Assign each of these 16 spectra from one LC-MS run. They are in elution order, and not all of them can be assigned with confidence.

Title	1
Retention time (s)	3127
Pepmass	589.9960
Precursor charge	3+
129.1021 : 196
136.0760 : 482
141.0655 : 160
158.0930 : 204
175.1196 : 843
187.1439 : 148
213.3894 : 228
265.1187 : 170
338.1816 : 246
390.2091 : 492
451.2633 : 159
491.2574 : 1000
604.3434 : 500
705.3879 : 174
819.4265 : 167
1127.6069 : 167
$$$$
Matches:
#1 VTHLVAGIGTGGTITGTGR	0.90
Cleavages seen: 8 of 18
Annotated peaks:
y(5)	491.2574
y(1)	175.1196
y(6)	604.3434
y(4)	390.2091
b(3)	338.1816
y(1)-17	158.0930
y(7)	705.3879
y(9)	819.4265
b(4)	451.2633

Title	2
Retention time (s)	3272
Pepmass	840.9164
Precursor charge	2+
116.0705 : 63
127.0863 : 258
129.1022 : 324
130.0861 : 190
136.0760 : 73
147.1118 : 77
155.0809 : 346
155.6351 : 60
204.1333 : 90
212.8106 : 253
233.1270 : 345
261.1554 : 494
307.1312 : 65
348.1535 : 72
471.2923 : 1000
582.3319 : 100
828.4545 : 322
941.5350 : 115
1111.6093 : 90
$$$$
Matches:
#1 STGPYSM[+15.9949]ITQQPLGGK	0.90
Cleavages seen: 6 of 15
Annotated peaks:
y(5)	471.2923
y(3)	261.1554
internal GP	155.0809
y(1)-18	129.1022
y(8)	828.4545
internal GP-28	127.0863
y(1)-17	130.0861
y(9)	941.5350
y(6)-17	582.3319
y(2)	204.1333
y(11)-64	1111.6093
y(1)	147.1118
Y immonium	136.0760
internal PYS	348.1535

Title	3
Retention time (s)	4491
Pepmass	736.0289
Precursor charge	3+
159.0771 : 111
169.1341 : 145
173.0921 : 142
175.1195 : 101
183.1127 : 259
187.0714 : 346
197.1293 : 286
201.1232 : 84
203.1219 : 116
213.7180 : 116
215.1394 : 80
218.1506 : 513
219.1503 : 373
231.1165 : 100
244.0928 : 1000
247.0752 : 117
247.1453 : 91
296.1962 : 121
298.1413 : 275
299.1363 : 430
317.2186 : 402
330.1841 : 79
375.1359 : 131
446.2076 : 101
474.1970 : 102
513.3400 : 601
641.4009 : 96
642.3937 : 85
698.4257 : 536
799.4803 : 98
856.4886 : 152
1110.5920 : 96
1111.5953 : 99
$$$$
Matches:
#1 GADMVFVTAGEGGGTGTGGAPVVAK	0.90
Cleavages seen: 10 of 24
Annotated peaks:
b(3)	244.0928
y(5)	513.3400
y(8)	698.4257
y(2)	218.1506
y(3)	317.2186
internal VF-28	219.1503
internal AD	187.0714
internal PV	197.1293
y(10)	856.4886
internal PV-28	169.1341
internal TA	173.0921
b(4)	375.1359
internal PVV	296.1962
internal DM	247.0752
internal MV-28	203.1219
internal GT	159.0771
b(5)	474.1970
a(5)	446.2076
internal MV	231.1165
y(14)-18 M+1	1111.5953
y(9)	799.4803
y(7)	641.4009
y(14)-18	1110.5920
internal VF	247.1453
y(2)-17	201.1232

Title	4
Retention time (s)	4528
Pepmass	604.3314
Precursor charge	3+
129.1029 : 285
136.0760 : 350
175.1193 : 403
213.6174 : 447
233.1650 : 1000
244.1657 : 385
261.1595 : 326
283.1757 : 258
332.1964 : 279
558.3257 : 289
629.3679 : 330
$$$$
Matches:
#1 FIAAPGGVGGLGNAALSNPK	0.90
Cleavages seen: 5 of 19
Annotated peaks:
a(2)	233.1650
y(2)	244.1657
y(6)	629.3679
b(2)	261.1595
y(5)	558.3257
y(1)-18	129.1029
b(3)	332.1964

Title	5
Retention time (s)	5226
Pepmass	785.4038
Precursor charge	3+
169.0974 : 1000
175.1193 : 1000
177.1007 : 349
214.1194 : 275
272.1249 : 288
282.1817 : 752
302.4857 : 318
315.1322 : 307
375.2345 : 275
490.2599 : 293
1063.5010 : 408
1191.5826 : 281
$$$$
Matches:
#1 GDVAAAAAAIPAIAGAGATTQDDVTR	0.60
#2 something unlisted	0.40
Annotated peaks:
internal PA	169.0974
y(1)	175.1193
internal AIP	282.1817
y(10)	1063.5010
y(4)	490.2599
b(3)	272.1249
internal AAA	214.1194
y(3)	375.2345

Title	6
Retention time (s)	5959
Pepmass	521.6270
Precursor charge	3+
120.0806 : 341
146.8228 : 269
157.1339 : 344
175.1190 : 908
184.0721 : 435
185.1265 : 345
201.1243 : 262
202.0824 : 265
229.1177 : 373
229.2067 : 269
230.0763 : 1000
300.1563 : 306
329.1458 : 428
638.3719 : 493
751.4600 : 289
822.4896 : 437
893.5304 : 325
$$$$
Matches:
#1 NDVLDIAAIAAIAHR	0.99
Cleavages seen: 7 of 14
Annotated peaks:
b(2)	230.0763
y(1)	175.1190
y(6)	638.3719
y(8)	822.4896
b(3)	329.1458
internal LD	229.1177
internal IA	185.1265
internal IA-28	157.1339
y(9)	893.5304
internal DIA	300.1563
y(7)	751.4600
a(2)	202.0824
internal LD-28	201.1243

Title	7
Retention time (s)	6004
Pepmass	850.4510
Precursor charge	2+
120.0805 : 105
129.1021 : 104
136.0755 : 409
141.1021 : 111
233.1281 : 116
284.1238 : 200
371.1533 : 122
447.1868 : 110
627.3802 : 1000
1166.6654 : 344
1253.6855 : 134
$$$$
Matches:
#1 YPADSPLTLDPELLR	0.60
#2 something unlisted	0.40
Annotated peaks:
y(5)	627.3802
Y immonium	136.0755
y(10)	1166.6654
internal PAD	284.1238
y(11)	1253.6855
internal PADS	371.1533
a(2)	233.1281
b(4)	447.1868

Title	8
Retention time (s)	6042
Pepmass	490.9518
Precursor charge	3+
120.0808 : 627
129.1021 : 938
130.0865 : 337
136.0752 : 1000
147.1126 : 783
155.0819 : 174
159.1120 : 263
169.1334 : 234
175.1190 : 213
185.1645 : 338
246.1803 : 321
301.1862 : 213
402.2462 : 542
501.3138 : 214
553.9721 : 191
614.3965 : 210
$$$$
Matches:
#1 GPVAAVAYQLVGGLR	0.90
Cleavages seen: 5 of 14
Annotated peaks:
Y immonium	136.0752
y(4)	402.2462
y(5)	501.3138
y(1)	175.1190
y(6)	614.3965
b(2)	155.0819

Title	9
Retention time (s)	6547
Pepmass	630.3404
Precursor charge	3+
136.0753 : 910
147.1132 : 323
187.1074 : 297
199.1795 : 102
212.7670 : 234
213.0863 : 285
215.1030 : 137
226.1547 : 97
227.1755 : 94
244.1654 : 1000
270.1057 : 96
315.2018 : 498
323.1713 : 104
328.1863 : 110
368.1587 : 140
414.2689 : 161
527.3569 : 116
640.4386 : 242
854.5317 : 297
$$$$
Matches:
#1 FGYIDAPDGVDVILVAPK	0.90
Cleavages seen: 8 of 17
Annotated peaks:
y(2)	244.1654
Y immonium	136.0753
y(3)	315.2018
y(1)	147.1132
y(8)	854.5317
internal VD-28	187.1074
internal PD	213.0863
y(6)	640.4386
y(4)	414.2689
b(3)	368.1587
internal VD	215.1030
y(5)	527.3569
internal DVI	328.1863
internal IL-28	199.1795
y(2)-18	226.1547
internal PDG	270.1057
internal IL	227.1755

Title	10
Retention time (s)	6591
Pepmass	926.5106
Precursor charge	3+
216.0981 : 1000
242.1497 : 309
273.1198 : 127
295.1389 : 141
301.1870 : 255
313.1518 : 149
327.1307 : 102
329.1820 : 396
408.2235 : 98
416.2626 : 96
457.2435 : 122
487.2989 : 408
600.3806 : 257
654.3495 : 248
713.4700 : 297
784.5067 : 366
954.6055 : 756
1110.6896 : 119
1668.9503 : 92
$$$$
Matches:
#1 SGALQPGGTIVEPTSGNTGVGLALIALQR	0.90
Cleavages seen: 10 of 28
Annotated peaks:
b(3)	216.0981
y(9)	954.6055
y(4)	487.2989
b(4)	329.1820
y(7)	784.5067
internal LQ	242.1497
y(6)	713.4700
y(5)	600.3806
a(4)	301.1870
internal PGGT	313.1518
internal GNT	273.1198
b(5)	457.2435
y(11)	1110.6896
y(3)	416.2626

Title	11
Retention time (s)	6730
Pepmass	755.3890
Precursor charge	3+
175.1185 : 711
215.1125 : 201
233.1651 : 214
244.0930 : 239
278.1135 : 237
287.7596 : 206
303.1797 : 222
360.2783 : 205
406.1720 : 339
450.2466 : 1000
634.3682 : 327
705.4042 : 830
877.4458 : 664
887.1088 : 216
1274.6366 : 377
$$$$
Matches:
#1 YNQLLRIEEDLGDAAIFAGR	0.90
Cleavages seen: 9 of 19
Annotated peaks:
y(4)	450.2466
y(7)	705.4042
y(1)	175.1185
y(9)	877.4458
b(10)	1274.6366
b(3)	406.1720
y(6)	634.3682
internal GDA	244.0930
b(2)	278.1135
y(3)	303.1797
y(2)-17	215.1125

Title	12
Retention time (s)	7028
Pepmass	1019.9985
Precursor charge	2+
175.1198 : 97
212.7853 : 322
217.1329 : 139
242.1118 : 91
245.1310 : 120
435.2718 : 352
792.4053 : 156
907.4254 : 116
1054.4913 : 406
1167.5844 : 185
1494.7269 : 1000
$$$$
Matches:
#1 VGSGPFPTELFDANGDFLR	0.90
Cleavages seen: 7 of 18
Annotated peaks:
y(13)	1494.7269
y(9)	1054.4913
y(3)	435.2718
y(10)	1167.5844
y(7)	792.4053
internal PF-28	217.1329
internal PF	245.1310
y(8)	907.4254
y(1)	175.1198

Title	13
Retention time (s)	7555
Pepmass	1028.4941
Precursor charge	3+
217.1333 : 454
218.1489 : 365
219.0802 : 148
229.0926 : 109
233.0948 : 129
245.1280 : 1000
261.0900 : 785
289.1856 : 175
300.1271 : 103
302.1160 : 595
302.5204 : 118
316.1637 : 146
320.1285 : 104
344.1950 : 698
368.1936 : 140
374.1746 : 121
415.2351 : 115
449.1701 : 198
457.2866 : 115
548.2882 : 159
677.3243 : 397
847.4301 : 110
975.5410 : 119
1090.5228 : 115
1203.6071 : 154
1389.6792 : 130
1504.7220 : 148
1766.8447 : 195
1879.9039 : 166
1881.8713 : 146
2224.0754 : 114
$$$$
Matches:
#1 TSMELGGNAPFVIFDDADLDKAVEGAMAAK	0.90
Cleavages seen: 12 of 29
Annotated peaks:
internal PFV	344.1950
b(3)-18	302.1160
y(7)	677.3243
y(2)	218.1489
b(4)	449.1701
y(17)	1766.8447
y(3)	289.1856
y(18)	1879.9039
y(6)	548.2882
y(15)	1504.7220
internal APF	316.1637
y(14)	1389.6792
internal MEL	374.1746
y(10)	975.5410
internal APFV	415.2351
y(9)	847.4301
internal GGN	229.0926
b(3)	320.1285
internal GGNA	300.1271

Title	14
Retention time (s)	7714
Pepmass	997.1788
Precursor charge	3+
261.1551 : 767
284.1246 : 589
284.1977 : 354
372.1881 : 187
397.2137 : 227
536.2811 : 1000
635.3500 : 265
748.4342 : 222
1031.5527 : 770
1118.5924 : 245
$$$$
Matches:
#1 ALVAGADSVMLGSLLAGTDESPGEIVFQGGK	0.60
#2 something unlisted	0.40
Annotated peaks:
y(5)	536.2811
y(10)	1031.5527
y(3)	261.1551
internal PGE	284.1246
b(3)	284.1977
y(6)	635.3500
y(11)	1118.5924
y(7)	748.4342
y(4)-17	372.1881

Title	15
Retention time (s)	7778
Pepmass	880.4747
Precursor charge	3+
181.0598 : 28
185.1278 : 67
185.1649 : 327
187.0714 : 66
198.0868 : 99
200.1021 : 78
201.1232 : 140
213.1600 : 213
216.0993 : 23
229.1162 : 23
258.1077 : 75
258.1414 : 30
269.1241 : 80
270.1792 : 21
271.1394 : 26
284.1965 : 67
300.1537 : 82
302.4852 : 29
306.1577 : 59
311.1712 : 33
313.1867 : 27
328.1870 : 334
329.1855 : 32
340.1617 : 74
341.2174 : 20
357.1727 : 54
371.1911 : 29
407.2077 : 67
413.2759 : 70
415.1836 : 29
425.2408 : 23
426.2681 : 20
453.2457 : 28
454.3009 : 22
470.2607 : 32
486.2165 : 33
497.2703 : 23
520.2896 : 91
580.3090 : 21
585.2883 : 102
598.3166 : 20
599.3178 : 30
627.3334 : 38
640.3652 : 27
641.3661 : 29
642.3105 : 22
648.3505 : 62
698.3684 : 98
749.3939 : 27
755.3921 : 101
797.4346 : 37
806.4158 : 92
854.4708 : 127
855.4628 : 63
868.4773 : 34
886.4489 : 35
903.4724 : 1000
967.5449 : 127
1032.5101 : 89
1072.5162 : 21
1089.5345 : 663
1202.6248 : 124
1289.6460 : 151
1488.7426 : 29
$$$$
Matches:
#1 IVDIGEAVGIIAAQSIGEPGTQLTMR	0.50
#2 LVDIGEAVGIIAAQSIGEPGTQLTMR	0.50
Annotated peaks, assuming the first:
y(8)	903.4724
y(10)	1089.5345
b(3)	328.1870
a(2)	185.1649
b(2)	213.1600
y(12)	1289.6460
internal SI	201.1232
b(10)	967.5449
b(9)	854.4708
y(11)	1202.6248
internal QS-18	198.0868
b(7)	698.3684
y(7)	806.4158
y(4)	520.2896
y(9)	1032.5101
internal IGE	300.1537
internal AQ	200.1021
internal GEA	258.1077
y(3)	407.2077
internal GII	284.1965
internal IA	185.1278
internal GE	187.0714
y(5)	648.3505
y(2)	306.1577
b(6)	627.3334
b(8)	797.4346
y(8)-17	886.4489
internal IGEA	371.1911
internal DIGE	415.1836
y(14)	1488.7426
y(6)	749.3939
internal AAQ	271.1394
internal DI	229.1162
internal PGTQL	497.2703
internal QS	216.0993
y(10)-17	1072.5162
internal VGI	270.1792
internal PGTQLT	598.3166
internal AVGI	341.2174

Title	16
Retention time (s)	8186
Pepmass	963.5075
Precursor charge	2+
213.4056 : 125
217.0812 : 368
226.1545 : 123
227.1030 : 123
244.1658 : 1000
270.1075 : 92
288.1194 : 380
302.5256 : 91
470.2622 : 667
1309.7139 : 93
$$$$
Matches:
#1 SEAESLLDTVLNALPEPK	0.90
Cleavages seen: 4 of 17
Annotated peaks:
y(2)	244.1658
y(4)	470.2622
b(3)	288.1194
b(2)	217.0812
y(2)-18	226.1545
internal PE	227.1030
b(3)-18	270.1075

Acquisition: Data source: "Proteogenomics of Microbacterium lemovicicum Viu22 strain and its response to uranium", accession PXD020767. The sample was taken from Microbacterium sp. LEw-1055. Sample details: strain: Viu22. Digestion was done with trypsin. Instrument used: Q Exactive HF.